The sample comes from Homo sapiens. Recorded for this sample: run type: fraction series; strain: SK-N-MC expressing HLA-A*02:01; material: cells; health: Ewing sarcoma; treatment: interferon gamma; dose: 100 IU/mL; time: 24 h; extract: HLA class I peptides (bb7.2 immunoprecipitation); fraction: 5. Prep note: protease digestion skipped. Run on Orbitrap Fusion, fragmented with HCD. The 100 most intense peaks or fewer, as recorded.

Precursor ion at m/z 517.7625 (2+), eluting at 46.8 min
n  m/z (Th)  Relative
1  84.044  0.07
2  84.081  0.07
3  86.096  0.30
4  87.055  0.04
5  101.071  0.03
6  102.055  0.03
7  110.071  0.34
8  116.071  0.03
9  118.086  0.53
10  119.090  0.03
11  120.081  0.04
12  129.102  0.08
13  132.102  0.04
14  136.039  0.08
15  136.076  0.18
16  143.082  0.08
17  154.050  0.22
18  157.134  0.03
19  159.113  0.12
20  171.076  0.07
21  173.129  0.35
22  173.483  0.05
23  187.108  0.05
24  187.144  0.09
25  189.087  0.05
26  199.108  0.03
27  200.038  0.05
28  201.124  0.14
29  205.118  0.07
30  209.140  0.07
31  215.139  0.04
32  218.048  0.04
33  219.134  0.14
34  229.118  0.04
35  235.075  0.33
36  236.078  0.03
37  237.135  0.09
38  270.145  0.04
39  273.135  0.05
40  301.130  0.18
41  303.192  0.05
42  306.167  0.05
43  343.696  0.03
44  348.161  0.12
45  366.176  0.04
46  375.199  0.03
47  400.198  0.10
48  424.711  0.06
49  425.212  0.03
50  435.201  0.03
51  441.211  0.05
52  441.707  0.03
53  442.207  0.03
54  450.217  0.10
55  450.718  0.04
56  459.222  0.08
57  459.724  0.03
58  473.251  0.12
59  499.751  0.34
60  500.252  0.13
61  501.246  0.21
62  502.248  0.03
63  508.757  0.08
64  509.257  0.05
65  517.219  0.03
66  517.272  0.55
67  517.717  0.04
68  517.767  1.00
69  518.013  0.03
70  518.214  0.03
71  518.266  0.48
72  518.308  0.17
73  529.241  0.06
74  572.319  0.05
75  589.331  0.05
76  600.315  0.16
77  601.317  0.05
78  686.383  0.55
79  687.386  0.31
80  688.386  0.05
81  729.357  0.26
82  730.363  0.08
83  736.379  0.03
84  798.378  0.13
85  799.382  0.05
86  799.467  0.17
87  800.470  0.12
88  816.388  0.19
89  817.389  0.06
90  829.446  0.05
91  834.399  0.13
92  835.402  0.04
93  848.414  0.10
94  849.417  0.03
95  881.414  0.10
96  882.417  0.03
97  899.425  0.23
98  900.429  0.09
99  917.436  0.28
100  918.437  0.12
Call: SLYHVESTV (secure, 99%)
Modified residues: none
Calculated monoisotopic mass: 1033.5080 Da
Mass error: +2.3 ppm
Intensity explained: 46%
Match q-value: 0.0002
Residues whose order the peaks leave open: S1-L2, Y3-H4
Explained peaks: immonium E-H2O at 84.04, immonium L/I at 86.10, immonium E at 102.06, immonium H at 110.07, y1 at 118.09, y1+i at 119.09, immonium Y at 136.08, int(ST-H2O) at 171.08, a2 at 173.13, int(ST) at 189.09, b2 at 201.12, int(HV-CO) at 209.14, y2 at 219.13, int(VE) at 229.12, int(HV) at 237.14, int(YH-CO) at 273.14, int(YH) at 301.13, y3 at 306.17, int(HVE) at 366.18, int(YHV) at 400.20, b8-H2O²⁺ at 450.22, b8-H2O²⁺+i at 450.72, b8²⁺ at 459.22, b8²⁺+i at 459.72, a4 at 473.25, b4 at 501.25, b4+i at 502.25, parent-H2O²⁺ at 508.76, parent-H2O²⁺+i at 509.26, int(YHVE) at 529.24, a5 at 572.32, b5 at 600.32, b5+i at 601.32, b6 at 729.36, b6+i at 730.36, b7-H2O at 798.38, b7-H2O+i at 799.38, b7 at 816.39, b7+i at 817.39, y7 at 834.40, y7+i at 835.40, b8-H2O at 899.43, b8-H2O+i at 900.43, b8 at 917.44, b8+i at 918.44
Likely also present: SM[Oxidation]LPTLREA [z=2] - b2 at 235.08, b3 at 348.16, y3 at 375.20, y5 at 589.33, y6 at 686.38, y7 at 799.47